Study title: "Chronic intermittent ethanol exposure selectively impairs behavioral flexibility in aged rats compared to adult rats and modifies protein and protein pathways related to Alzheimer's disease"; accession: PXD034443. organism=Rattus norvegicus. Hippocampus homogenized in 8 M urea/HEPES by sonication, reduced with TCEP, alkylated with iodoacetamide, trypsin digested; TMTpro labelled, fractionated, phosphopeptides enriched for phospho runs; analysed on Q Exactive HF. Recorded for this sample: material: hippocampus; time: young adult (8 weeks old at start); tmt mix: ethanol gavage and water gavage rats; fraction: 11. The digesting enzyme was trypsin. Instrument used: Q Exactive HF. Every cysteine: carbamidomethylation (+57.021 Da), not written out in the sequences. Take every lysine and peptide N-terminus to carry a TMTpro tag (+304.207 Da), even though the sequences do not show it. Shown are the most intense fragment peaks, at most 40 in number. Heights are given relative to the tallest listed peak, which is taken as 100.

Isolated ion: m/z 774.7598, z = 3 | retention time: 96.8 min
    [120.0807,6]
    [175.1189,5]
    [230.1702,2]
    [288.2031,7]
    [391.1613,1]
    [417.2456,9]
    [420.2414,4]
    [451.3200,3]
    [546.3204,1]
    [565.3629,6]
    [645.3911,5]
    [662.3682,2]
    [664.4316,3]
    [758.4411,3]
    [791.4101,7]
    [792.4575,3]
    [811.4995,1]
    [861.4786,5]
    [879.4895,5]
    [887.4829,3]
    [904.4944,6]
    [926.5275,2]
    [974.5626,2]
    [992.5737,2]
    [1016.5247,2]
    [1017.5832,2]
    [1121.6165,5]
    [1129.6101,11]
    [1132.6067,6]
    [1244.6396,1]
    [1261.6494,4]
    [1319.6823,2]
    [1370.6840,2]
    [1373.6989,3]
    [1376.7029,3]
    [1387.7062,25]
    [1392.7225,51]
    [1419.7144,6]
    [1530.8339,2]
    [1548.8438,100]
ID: PSGVFSLEFQDFVNK - almost certain
Error: +1.0 ppm | Backbone bonds with an ion: 11 of 14 | Protein match: Dual specificity mitogen-activated protein kinase kinase 1 (Map2k1, Q01986) | Taxon: Rattus norvegicus | Measured neutral mass: 2321.258 Da | Termini: one end was not made by the enzyme
Annotation: 120.08 is imm(F) | 451.32 is y1 | 546.32 is b3 | 565.36 is y2 | 645.39 is b4 | 664.43 is y3 | 792.46 is b5 | 811.50 is y4 | 861.48 is b6-H2O | 879.49 is b6 | 926.53 is y5 | 974.56 is b7-H2O | 992.57 is b7 | 1121.62 is b8